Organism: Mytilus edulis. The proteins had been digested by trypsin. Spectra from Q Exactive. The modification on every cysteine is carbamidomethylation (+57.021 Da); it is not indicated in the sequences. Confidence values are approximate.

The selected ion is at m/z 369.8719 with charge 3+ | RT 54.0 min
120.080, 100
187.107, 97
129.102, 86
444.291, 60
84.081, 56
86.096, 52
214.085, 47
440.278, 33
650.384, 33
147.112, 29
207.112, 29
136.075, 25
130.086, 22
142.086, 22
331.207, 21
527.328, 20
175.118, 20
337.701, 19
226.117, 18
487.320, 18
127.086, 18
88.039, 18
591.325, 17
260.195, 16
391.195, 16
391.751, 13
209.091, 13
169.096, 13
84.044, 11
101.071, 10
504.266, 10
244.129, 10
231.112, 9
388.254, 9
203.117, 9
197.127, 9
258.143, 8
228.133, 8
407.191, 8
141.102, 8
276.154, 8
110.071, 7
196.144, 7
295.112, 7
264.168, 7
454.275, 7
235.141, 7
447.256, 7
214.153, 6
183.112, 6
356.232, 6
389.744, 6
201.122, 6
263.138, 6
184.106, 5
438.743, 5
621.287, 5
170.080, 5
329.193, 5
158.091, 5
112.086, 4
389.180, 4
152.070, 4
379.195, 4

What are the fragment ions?
147.112: y1
260.195: y2
388.254: y3
487.320: y4
650.384: y5
389.744: y6++
447.256: y7++
621.287: b5
129.102: y1-H2O
130.086: y1-NH3
438.743: y7-NH3++
88.039: a1
187.107: a2
391.195: internal YVQ
407.191: internal DKY
84.044: immonium Q-NH3
84.081: immonium K-NH3
86.096: immonium L/I
101.071: immonium Q
136.075: immonium Y

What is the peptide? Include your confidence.
DVDKYVQIK
Assignment confidence: near certain
Alternative assignments: -